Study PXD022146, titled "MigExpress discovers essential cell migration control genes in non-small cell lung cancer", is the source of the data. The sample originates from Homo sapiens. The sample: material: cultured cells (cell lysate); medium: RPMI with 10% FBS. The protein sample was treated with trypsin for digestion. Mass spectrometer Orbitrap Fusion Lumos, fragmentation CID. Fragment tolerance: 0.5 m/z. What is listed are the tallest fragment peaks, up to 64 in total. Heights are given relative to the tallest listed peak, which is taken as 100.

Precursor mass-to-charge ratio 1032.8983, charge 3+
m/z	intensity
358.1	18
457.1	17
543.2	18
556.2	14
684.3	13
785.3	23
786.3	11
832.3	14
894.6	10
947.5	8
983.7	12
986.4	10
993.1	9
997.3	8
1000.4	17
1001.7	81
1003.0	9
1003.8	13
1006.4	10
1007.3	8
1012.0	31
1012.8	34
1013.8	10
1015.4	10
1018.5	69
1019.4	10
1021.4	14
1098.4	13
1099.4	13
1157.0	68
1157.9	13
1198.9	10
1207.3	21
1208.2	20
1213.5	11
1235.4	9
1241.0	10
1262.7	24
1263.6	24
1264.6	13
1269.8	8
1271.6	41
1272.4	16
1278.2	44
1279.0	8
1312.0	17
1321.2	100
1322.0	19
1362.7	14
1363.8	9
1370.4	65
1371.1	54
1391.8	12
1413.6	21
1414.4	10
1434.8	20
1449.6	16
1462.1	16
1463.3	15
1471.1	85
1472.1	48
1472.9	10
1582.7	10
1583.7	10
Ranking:
1) (tmt)-QVVQTPNTVLSTPFRTPSNGAEGLTPR | very high
Chemical formula: C132[13C]4H223N38[15N]O43; Bonds covered: 12 of 26; Organism: Homo sapiens; Neutral mass: 3095.673 Da; Order taken from the database: P6-L10, S11-T16, P17-A21, G23-L24
Peak annotations:
358.1	18	b1
457.1	17	b2
543.2	18	y5
556.2	14	b3
684.3	13	b4
785.3	23	b5
786.3	11	b5 13C
832.3	14	?
894.6	10	y17^2+
947.5	8	?
983.7	12	?
986.4	10	?
993.1	9	?
997.3	8	?
1000.4	17	y19^2+ or b16^2+
1001.7	81	?
1003.0	9	?
1003.8	13	?
1006.4	10	?
1007.3	8	?
1012.0	31	?
1012.8	34	?
1013.8	10	?
1015.4	10	?
1018.5	69	?
1019.4	10	?
1021.4	14	?
1098.4	13	y11
1099.4	13	?
1157.0	68	y22^2+
1157.9	13	?
1198.9	10	?
1207.3	21	y23^2+
1208.2	20	?
1213.5	11	b21^2+
1235.4	9	?
1241.0	10	?
1262.7	24	?
1263.6	24	?
1264.6	13	?
1269.8	8	?
1271.6	41	y24^2+
1272.4	16	?
1278.2	44	?
1279.0	8	?
1312.0	17	?
1321.2	100	y25^2+
1322.0	19	?
1362.7	14	b24^2+
1363.8	9	?
1370.4	65	y26^2+
1371.1	54	?
1391.8	12	?
1413.6	21	b25^2+
1414.4	10	?
1434.8	20	?
1449.6	16	?
1462.1	16	b26^2+
1463.3	15	?
1471.1	85	?
1472.1	48	?
1472.9	10	?
1582.7	10	y15-NH3
1583.7	10	y15-NH3 13C